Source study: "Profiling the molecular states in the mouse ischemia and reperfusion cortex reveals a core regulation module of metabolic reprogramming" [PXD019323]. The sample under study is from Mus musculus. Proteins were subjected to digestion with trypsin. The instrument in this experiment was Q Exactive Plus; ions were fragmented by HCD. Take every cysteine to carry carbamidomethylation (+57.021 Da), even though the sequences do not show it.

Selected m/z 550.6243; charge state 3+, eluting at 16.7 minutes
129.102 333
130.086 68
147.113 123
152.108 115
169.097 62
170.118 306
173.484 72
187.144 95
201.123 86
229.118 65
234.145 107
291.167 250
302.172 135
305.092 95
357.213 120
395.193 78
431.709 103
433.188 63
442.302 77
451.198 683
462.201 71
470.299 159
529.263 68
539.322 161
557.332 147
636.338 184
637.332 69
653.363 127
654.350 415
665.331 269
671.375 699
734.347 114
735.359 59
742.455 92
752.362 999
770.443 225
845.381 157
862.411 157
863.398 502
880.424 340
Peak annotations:
147.113  y1
234.145  y2
291.167  y3
451.198  y4
665.331  y5
752.362  y6
880.424  y7
357.213  b3
470.299  b4
557.332  b5
671.375  b6
770.443  b7
129.102  y1-H2O
130.086  y1-NH3
433.188  y4-H2O
734.347  y6-H2O
862.411  y7-H2O
863.398  y7-NH3
431.709  y7-H2O++
539.322  b5-H2O
653.363  b6-H2O
654.350  b6-NH3
442.302  a4
201.123  int LS
229.118  int LD
302.172  int SK(+86.04)
305.092  int CGS
462.201  int SK(+86.04)C
Plausible peptides:
1. KLDLSNVQSK(+86.04)CGSK, 0.90
Modified residues: hydroxyisobutyrylation on K10
Calculated mass: 1648.8454 Da
Mass error: +3.4 ppm
Matched intensity: 83%
Backbone bonds with an ion: 11 of 13
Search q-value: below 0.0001
Order taken from the database: K1-D3